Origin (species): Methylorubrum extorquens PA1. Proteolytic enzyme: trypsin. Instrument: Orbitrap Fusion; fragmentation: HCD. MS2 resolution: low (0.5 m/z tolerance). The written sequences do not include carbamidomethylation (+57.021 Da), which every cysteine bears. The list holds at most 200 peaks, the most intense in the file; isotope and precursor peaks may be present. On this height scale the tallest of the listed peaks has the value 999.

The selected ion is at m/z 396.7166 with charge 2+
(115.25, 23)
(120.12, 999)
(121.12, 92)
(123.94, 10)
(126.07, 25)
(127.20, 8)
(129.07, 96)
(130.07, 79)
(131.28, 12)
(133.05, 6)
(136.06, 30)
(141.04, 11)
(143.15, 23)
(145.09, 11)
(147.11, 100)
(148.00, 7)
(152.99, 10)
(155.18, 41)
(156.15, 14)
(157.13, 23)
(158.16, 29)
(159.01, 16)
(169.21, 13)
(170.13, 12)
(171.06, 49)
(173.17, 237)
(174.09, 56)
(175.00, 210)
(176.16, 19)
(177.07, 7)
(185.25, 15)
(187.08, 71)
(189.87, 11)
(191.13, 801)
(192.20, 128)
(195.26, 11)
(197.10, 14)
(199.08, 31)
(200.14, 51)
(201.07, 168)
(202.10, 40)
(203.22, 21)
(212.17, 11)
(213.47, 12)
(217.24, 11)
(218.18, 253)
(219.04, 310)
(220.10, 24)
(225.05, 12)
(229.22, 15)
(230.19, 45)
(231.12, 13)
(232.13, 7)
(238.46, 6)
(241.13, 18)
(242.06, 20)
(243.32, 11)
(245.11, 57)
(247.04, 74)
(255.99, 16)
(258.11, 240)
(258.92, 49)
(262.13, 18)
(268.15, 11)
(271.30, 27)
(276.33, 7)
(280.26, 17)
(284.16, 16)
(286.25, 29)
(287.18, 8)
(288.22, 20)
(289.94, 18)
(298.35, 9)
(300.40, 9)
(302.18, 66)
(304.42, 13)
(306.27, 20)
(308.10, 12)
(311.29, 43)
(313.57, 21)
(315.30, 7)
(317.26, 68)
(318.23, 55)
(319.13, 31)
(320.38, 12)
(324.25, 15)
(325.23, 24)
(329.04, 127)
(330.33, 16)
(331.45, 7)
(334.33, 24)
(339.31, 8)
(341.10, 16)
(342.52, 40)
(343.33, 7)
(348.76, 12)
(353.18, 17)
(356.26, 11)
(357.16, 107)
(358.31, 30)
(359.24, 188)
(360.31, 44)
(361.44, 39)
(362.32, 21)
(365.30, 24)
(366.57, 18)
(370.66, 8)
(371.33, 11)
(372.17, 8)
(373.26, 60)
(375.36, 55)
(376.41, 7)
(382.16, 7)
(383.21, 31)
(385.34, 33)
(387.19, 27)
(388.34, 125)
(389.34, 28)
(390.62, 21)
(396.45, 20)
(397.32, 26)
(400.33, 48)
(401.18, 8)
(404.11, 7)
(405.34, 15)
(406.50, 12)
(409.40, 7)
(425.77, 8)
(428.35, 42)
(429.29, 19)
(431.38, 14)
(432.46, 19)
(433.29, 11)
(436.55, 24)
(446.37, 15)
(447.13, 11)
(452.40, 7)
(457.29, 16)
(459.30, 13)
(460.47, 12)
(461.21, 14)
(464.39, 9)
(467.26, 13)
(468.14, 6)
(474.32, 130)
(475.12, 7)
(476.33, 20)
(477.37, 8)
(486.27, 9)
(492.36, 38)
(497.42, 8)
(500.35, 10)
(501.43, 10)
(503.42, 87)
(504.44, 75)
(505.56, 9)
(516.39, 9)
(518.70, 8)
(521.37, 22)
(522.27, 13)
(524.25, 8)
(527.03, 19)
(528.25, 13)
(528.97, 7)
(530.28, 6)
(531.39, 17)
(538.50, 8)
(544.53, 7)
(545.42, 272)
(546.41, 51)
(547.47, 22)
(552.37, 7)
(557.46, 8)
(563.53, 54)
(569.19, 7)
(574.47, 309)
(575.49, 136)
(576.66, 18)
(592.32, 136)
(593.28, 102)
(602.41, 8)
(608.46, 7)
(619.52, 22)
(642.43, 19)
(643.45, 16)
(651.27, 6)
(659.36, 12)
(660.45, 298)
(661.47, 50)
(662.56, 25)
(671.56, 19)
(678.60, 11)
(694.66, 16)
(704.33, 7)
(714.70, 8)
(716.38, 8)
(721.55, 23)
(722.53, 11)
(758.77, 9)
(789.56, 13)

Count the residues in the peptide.
8 amino acid residues.

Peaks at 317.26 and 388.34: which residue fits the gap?
Observed difference: 71.08. Matching residue: alanine (A). Residue mass: 71.04.

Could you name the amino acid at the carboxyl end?
It is lysine (K).

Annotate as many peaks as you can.
y1 +K	147.11
y2 +A	218.18
y3 +V	317.26
y4 +A	388.34
y5 +D	503.42
y6 +A	574.47
y7 +F	721.55
b2 +AF	219.04
y1-18	129.07
b4-18	387.19
a2	191.13
b2-18 or y2-17	201.07
immonium F	120.12
y4 iso1	389.34
y7 iso1	722.53

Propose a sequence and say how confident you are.
1) AFADAVAK: near certain, 99%

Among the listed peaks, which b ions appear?
b2.

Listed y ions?
y1, y2, y3, y4, y5, y6 and y7.

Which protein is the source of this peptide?
Large ribosomal subunit protein uL1 (rplA, A9W8M1), residues 191 to 198.